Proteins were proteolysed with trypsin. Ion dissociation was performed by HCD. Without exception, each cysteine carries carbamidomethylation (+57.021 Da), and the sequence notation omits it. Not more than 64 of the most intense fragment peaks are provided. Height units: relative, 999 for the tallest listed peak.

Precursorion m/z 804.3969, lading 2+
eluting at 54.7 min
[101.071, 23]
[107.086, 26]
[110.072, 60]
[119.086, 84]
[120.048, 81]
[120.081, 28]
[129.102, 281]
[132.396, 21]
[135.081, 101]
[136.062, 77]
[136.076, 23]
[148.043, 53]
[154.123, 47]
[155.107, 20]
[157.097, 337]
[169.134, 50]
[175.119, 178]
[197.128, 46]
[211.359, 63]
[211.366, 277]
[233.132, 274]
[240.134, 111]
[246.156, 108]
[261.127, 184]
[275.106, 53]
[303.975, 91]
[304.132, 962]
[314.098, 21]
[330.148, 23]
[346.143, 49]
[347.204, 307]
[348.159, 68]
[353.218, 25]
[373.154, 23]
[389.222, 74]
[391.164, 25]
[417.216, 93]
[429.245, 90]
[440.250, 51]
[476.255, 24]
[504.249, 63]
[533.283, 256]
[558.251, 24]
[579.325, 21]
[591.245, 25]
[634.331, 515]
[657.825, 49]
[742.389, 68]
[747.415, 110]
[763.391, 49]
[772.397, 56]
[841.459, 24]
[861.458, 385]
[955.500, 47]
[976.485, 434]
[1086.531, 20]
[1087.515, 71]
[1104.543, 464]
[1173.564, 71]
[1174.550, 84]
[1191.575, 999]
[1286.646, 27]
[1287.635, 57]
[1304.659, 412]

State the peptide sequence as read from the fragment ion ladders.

The precursor at m/z 804.3969, charge 2+, has a neutral mass of 1606.779 Da.

For the y series, read from the C-terminus and start from water plus a proton (19.018):
y1 175.119: +156.101 = R
y2 246.156: +71.037 = A
y3 347.204: +101.048 = T
y4 533.283: +186.079 = W
y5 634.331: +101.048 = T
y6 747.415: +113.084 = L/I
y7 861.458: +114.043 = N
y8 976.485: +115.027 = D
y9 1104.543: +128.058 = Q
y10 1191.575: +87.032 = S
y11 1304.659: +113.084 = L/I
From the last y ion to the whole peptide (MH+): 303.13 = perhaps M(+15.99) + R (order unknown)

b series, N-terminal residue first, counted from a proton (1.007):
b ion 157.097: +156.090 = perhaps R, or G + V (order unknown)
b ion 304.132: +147.035 = M(+15.99)
b ion 417.216: +113.084 = L/I
b ion 504.249: +87.033 = S

Putting the steps together: {156.090}M[Oxidation]LSQDNLTWTAR. This is not a full sequence. Any L could be I.

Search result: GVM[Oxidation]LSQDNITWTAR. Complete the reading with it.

Gap 156.090 -> GV (156.090)
Its calculated mass is 1606.777 Da, and the precursor gives 1606.779.

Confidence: 0.99
Labelled peaks: 1191.58 y10, 304.13 b3, 634.33 y5, 1104.54 y9, 976.49 y8, 1304.66 y11, 861.46 y7, 157.10 b2, 347.20 y3, 129.10 a2, 233.13 internal M[Oxidation]L-CO, 533.28 y4, 261.13 internal M[Oxidation]L, 175.12 y1, 240.13 b3-CH4SO, 747.42 y6, 246.16 y2, 417.22 b4, 1174.55 y10-NH3, 389.22 a4, 1173.56 y10-H2O, 1087.52 y9-NH3, 348.16 internal M[Oxidation]LS, 504.25 b5, 1287.64 y11-NH3, 772.40 precursor-CH4SO++, 440.25 b5-CH4SO, 1286.65 y11-H2O, 353.22 b4-CH4SO, 476.26 a5, 330.15 internal M[Oxidation]LS-H2O, 101.07 imm Q, 1086.53 y9-H2O